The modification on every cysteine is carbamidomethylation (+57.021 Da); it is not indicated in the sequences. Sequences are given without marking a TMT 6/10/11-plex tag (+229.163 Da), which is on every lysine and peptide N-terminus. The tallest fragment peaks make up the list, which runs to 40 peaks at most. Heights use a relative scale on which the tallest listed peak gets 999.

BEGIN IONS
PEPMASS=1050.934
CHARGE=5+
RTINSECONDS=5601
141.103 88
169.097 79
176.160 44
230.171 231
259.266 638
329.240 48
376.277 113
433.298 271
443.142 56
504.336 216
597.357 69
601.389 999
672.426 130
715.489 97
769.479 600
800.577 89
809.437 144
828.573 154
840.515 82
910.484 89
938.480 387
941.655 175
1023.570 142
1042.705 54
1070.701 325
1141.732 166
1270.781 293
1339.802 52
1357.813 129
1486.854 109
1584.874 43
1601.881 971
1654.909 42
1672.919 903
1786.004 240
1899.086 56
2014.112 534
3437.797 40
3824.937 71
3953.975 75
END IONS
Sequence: KQLLEAESEDAIIDIINQHDKDDDEEEEEEEAAPAPAGK
Match confidence: 99%
Share of listed intensity explained: 81%
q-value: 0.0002
Observed mass: 5249.634 Da
Order not fixed by the main ion series: K1-Q2, I15-A32
Ion assignments: y_1 = 376.28, y_2 = 433.30, y_3 = 504.34, y_4 = 601.39, y_5 = 672.43, y_6 = 769.48, y_7 = 840.52, b_2 = 715.49, b_3 = 828.57, b_4 = 941.66, b_5 = 1070.70, b_6 = 1141.73, b_7 = 1270.78, b_8 = 1357.81, b_9 = 1486.85, b_10 = 1601.88, b_11 = 1672.92, b_12 = 1786.00, b_13 = 1899.09, b_14 = 2014.11, y_9-NH3 = 1023.57, b_8-H2O = 1339.80, b_11-H2O = 1654.91, a_3 = 800.58, a_5 = 1042.71, int(AP-CO) = 141.10, int(AP) = 169.10, cleaved tag = 230.17

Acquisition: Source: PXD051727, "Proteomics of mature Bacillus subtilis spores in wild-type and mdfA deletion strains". Sample from Bacillus subtilis PY79. The sample: strain: PY79; material: mature spores; extract: high pH reversed-phase peptide fraction; fraction: 2. Digestion protease: trypsin. MS/MS acquired on Orbitrap Fusion.